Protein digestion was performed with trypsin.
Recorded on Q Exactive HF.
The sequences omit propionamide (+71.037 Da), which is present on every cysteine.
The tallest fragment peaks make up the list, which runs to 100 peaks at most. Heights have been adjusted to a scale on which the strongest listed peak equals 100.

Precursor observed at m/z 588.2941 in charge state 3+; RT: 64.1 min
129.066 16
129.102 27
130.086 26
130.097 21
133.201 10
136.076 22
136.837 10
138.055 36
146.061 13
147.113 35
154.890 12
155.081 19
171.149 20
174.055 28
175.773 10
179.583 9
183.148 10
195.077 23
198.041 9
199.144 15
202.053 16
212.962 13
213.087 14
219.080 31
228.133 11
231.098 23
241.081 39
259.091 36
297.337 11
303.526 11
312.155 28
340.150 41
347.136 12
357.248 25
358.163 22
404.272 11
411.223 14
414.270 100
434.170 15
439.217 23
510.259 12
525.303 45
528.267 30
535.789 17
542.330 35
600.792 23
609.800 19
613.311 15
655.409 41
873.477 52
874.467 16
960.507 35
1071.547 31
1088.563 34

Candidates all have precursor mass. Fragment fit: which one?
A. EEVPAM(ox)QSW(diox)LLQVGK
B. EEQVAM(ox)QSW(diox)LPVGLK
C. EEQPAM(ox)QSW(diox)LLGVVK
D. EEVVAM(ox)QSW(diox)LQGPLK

It's D: EEVVAM(ox)QSW(diox)LQGPLK. Matched b and y ion counts: 3 for A, 2 for B, 2 for C and 11 for D.

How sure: 0.90
What each peak is: y(1)-H2O = 129.102, y(1)-NH3 = 130.086, y(1) = 147.113, int GP = 155.081, int VV-CO = 171.149, int VV = 199.144, int AM(ox) = 219.080, a(2) = 231.098, b(2)-H2O = 241.081, b(2) = 259.091, b(3)-H2O = 340.150, int AM(ox)Q = 347.136, y(3) = 357.248, b(3) = 358.163, y(4) = 414.270, int AM(ox)QS = 434.170, b(4)-H2O = 439.217, b(5)-H2O = 510.259, y(5)-NH3 = 525.303, b(5) = 528.267, y(9)-H2O++ = 535.789, y(5) = 542.330, y(10)-NH3++ = 609.800, y(6) = 655.409, y(7) = 873.477, y(8) = 960.507, y(9)-NH3 = 1071.547, y(9) = 1088.563